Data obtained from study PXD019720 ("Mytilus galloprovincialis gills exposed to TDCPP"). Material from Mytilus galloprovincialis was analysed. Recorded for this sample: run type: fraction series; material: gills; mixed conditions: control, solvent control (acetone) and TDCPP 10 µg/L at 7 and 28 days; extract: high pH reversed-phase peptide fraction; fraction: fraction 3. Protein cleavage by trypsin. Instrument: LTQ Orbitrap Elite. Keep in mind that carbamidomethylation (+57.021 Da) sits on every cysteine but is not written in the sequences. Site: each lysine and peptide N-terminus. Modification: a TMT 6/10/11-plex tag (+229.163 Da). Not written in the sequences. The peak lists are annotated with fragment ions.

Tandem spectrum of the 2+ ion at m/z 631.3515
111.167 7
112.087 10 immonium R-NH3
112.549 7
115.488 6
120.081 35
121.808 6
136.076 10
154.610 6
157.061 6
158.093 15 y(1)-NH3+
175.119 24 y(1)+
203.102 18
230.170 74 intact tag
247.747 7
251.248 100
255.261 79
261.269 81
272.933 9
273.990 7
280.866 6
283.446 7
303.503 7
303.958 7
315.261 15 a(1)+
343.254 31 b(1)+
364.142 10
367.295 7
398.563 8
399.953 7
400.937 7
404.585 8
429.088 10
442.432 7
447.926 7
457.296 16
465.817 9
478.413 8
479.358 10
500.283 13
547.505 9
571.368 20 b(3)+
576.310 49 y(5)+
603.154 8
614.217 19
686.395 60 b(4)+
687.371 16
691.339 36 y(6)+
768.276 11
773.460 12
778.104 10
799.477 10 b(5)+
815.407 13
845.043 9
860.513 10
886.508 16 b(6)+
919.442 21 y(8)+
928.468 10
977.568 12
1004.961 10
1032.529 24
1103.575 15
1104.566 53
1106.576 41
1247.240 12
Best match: LLDDLSSNR [secure]
Modifications: only the fixed ones; Calculated mass: 1260.6877 Da; Mass error: +0.6 ppm; Intensity explained: 31%; Cleavages seen: 6 of 8; Precursor neutral mass: 1260.688 Da